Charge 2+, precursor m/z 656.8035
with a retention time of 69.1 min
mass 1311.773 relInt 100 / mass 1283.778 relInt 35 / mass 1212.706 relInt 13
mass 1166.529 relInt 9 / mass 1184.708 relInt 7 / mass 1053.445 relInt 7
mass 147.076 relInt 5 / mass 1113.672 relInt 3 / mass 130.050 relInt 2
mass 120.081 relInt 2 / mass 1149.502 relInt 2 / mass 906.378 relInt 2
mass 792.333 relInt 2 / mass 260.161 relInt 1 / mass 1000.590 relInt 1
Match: AQM(+15.99)QGPYNFIQ (prob. 0.90)
PTMs: oxidation on M3
Formula: C58H85N15O18S
Theoretical neutral mass: 1311.5918 Da
Protein match: Caprin-1 (CAPRIN1, Q14444)
Residues: 364-374
Protein's organism: Homo sapiens
Observed mass: 1311.592 Da
Peak annotations: immonium F (120.081); y_1-NH3 (130.050); y_1 (147.076); y_2 (260.161); b_7 (792.333); b_8 (906.378); b_9 (1053.445); b_10-NH3 (1149.502); b_10 (1166.529)

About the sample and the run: The sample was sourced from Homo sapiens. Sample details: run type: fraction series; strain: SK-N-MC expressing HLA-A*02:01; material: cells; health: Ewing sarcoma; treatment: untreated; extract: HLA class I peptides (bb7.2 immunoprecipitation); fraction: 1. No digest: the peptides were measured without adding a protease. Spectra from Orbitrap Fusion.